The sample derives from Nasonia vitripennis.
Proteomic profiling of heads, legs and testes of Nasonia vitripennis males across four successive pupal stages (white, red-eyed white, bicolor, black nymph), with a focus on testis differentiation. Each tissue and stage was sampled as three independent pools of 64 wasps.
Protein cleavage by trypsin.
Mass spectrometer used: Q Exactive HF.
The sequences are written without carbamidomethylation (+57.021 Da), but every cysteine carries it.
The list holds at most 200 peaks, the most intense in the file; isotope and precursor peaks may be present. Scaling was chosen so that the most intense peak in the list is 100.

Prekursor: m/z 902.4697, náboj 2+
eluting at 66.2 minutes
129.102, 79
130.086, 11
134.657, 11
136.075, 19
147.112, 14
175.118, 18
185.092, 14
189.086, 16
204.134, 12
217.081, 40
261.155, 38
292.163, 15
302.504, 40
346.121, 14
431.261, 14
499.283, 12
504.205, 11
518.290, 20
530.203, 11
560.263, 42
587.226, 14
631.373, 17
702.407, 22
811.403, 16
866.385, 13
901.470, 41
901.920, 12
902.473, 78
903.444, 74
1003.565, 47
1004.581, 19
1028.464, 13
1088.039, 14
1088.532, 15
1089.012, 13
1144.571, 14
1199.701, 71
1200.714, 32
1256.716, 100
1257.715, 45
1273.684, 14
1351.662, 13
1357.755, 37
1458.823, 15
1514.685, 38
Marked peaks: 129.102 [y(1)-H2O], 130.086 [y(1)-NH3], 147.112 [y(1)], 189.086 [a(2)], 217.081 [b(2)], 261.155 [y(2)], 346.121 [b(3)], 431.261 [y(4)], 518.290 [y(5)], 530.203 [b(5)-H2O], 587.226 [b(6)-H2O], 631.373 [y(6)], 702.407 [y(7)], 1003.565 [y(10)], 1199.701 [y(12)], 1200.714 [y(12) M+1], 1256.716 [y(13)], 1257.715 [y(13) M+1], 1357.755 [y(14)], 1458.823 [y(15)]
Possible peptides:
* SEETTGPVTSLALSAVNK	0.99
Monoisotopic mass: 1802.9262 Da
Intensity explained: 53%
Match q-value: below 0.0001
Order not fixed by the main ion series: S1-E2, P7-V8, T9-L11, A15-V16